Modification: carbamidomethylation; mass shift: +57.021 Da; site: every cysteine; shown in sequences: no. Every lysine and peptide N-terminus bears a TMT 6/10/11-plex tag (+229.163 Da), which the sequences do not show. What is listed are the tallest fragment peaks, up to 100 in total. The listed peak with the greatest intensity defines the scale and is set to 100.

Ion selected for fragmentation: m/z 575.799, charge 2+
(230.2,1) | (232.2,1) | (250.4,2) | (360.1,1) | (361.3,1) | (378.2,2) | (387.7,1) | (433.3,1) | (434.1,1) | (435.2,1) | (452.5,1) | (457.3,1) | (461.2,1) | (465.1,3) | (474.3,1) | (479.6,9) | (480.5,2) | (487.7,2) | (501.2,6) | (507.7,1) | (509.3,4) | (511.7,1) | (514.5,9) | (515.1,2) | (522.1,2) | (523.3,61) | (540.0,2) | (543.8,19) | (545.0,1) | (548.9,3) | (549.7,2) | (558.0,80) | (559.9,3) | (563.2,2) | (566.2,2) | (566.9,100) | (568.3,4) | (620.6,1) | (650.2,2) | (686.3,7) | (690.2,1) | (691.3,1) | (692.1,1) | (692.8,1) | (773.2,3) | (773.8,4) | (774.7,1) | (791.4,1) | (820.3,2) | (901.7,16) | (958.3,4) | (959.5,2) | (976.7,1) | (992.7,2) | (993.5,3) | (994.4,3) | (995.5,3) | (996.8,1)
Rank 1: TGLANSQGSS - firm, 99%
Modified residues: only the fixed ones
Formula: C43[13C]4H80N13[15N]O19
Calculated mass: 1149.5829 Da
Explained intensity: 36%
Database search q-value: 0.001
From protein: Inner nuclear membrane protein Man1 (Lemd3, Q9WU40)
Protein positions: 912-921
Species: Mus musculus
Observed mass: 1149.583 Da
Fragment ions: 566.9 [precursor-H2O²⁺]; 901.7 [b(7)]; 686.3 [b(5)]; 501.2 [b(3)]; 958.3 [b(8)]; 465.1 [y(5)]; 773.2 [b(6)]; 650.2 [y(7)]; 378.2 [y(4)]

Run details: Organisms in this study: Homo sapiens and Mus musculus. Recorded for this sample: material: hippocampus; tmt channels: Ubqln2 knockout and wild type littermates mixed; method: TMT10-plex SPS-MS3, Orbitrap Fusion; fraction: 12. Peptides were produced with trypsin as the protease. Fragmentation method: CID. Fragments were measured at unit resolution, so match them within 0.5 m/z.